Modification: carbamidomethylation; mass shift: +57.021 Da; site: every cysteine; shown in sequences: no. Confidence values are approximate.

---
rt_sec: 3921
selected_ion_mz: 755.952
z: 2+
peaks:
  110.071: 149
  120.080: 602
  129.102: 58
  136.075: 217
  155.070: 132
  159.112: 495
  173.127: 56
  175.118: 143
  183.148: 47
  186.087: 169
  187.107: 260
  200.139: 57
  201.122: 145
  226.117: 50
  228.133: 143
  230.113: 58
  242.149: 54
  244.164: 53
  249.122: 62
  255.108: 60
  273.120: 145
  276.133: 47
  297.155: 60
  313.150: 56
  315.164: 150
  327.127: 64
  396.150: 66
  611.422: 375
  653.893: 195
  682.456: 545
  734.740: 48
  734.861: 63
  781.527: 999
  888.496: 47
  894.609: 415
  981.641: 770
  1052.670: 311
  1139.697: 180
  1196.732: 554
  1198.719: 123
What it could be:
  SVQGSASIVAPLLLR - 99%
Matched intensity: 76% | Measured neutral mass: 1509.889 Da | Residues the ladder does not order: S1-V2, P11-L14
Identified fragments: [(159.112, "a2"), (173.127, "int. SI-CO"), (175.118, "y1"), (186.087, "int. QG"), (187.107, "b2"), (200.139, "int. VQ-CO"), (201.122, "int. SI"), (228.133, "int. VQ"), (255.108, "int. QGS-H2O"), (273.120, "int. QGS"), (297.155, "b3-H2O"), (315.164, "b3"), (611.422, "y5"), (653.893, "y13-H2O^2+"), (682.456, "y6"), (781.527, "y7"), (894.609, "y8"), (981.641, "y9"), (1052.670, "y10"), (1139.697, "y11"), (1196.732, "y12")]

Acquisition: The specimen is from Homo sapiens. The sample: strain: HCA2-hTert; material: primary fibroblasts; genotype: ATG5 knockout; treatment: heavy SILAC labeling (13C6 Arg, 13C6 Lys); time: 4 days of labeling; medium: SILAC MEM with 15% dialyzed FBS; setting: confluent quiescent culture; fraction: 8. Ion dissociation was performed by HCD.